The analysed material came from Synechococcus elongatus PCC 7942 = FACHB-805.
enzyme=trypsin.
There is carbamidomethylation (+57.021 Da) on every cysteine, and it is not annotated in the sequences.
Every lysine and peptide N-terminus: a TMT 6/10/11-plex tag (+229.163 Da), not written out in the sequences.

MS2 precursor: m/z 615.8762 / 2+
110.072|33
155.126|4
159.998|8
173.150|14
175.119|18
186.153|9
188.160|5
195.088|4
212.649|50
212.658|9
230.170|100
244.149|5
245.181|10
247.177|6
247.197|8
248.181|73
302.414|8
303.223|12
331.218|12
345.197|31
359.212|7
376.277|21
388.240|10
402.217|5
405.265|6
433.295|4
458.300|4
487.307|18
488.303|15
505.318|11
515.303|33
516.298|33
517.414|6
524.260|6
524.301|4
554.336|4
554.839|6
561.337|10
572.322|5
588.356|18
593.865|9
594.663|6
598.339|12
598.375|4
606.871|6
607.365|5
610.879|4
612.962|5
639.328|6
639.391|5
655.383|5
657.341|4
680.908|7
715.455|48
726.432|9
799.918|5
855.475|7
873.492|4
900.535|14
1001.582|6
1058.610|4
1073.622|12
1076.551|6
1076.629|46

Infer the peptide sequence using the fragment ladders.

Precursor at m/z 615.8762 and 2+, hence neutral mass 1229.738 Da.

Start at 19.018 (water plus a proton) and follow the y series from the C-terminus:
y1 376.277: +357.259 = K(+229.16)
y2 505.318: +129.041 = E
y4 715.455: +210.137 = perhaps L/I + P (order unknown)
y6 900.535: +185.080 = perhaps A + N, or G + Q (order unknown)
Delta mass, final y ion to intact peptide (MH+): 330.21 = T with the terminal +229.16

Here is the b series, read from the N-terminus and starting from a proton (1.007):
b1 331.218: +330.211 = T with the terminal +229.16
b2 388.240: +57.022 = G
b3 516.298: +128.058 = Q
b5 726.432: +210.134 = perhaps L/I + P (order unknown)
b6 855.475: +129.043 = E
From the last b ion to the whole peptide (MH+, less water): 357.26 = K(+229.16)

Sequence with mass gaps: TGQ{210.134}EK.

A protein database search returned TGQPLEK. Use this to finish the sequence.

- PL: calculated 210.137, observed 210.134
The whole peptide comes to 1229.739 Da, against 1229.738 measured.

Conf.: very strong, 99%
Ions assigned: cleaved tag 230.170; y4 715.455; b3 516.298; y1 376.277; y2-H2O 487.307; a3 488.303; y6 900.535; a1 303.223; b1 331.218; y2 505.318; b2 388.240; b5 726.432; b6 855.475; precursor-H2O^2 606.871; precursor-NH3^2 607.365